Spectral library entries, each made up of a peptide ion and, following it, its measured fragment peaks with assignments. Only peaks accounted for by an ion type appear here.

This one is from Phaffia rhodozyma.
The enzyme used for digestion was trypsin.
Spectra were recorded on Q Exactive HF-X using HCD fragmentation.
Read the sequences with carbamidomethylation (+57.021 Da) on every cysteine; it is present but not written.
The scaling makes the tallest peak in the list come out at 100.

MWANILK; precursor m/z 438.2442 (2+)
129.1024, 63 y1-H2O
130.0862, 34 y1-NH3
147.1127, 72 y1
159.0916, 55 imm W
244.1653, 15 y4 2+
260.1966, 35 y2
290.1320, 79 a2
299.1708, 51 internal ANI
318.1276, 12 b2
364.2107, 14 y6-NH3 2+
372.1663, 36 internal WAN
373.2805, 21 y3
485.2529, 12 internal WANI
487.3238, 18 y4
558.3608, 100 y5
744.4390, 81 y6
Certainty: very high, 99%

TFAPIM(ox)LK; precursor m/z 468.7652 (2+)
120.0809, 15 imm F
129.1023, 2 y1-H2O
141.1021, 1 internal AP-CO
147.1127, 1 y1
169.0971, 1 internal AP
183.1492, 2 internal PI-CO
191.1178, 3 internal FA-CO
211.1440, 2 internal PI
219.1128, 2 internal FA
221.1283, 100 a2
231.1128, 2 b2-H2O
249.1231, 37 b2
260.1970, 2 y2
261.1263, 2 internal IM(ox)
282.1805, 1 internal API
302.1490, 2 b3-H2O
309.1878, 14 y5 2+
320.1601, 3 b3
343.2337, 5 y3-CH4SO
344.7064, 2 y6 2+
358.1791, 9 internal PIM(ox)
407.2323, 9 y3
429.2166, 4 internal APIM(ox)
456.3167, 2 y4-CH4SO
471.2636, 3 internal PIM(ox)L
520.3164, 4 y4
553.3703, 16 y5-CH4SO
617.3687, 26 y5
624.4075, 22 y6-CH4SO
688.4060, 27 y6
771.4742, 1 y7-CH4SO
835.4753, 1 y7
Certainty: very high, 99%

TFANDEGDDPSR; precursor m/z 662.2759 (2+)
120.0808, 12 imm F
175.1189, 12 y1
186.0865, 5 internal AN
221.1281, 100 a2
249.1231, 42 b2
301.1128, 4 internal AND
320.1588, 7 b3
359.2031, 65 y3
474.2255, 12 y4
646.2793, 26 y6
775.3209, 16 y7
890.3478, 15 y8
1004.3902, 17 y9
1058.3915, 5 y10-NH3
1075.4276, 43 y10
Certainty: very high, 99%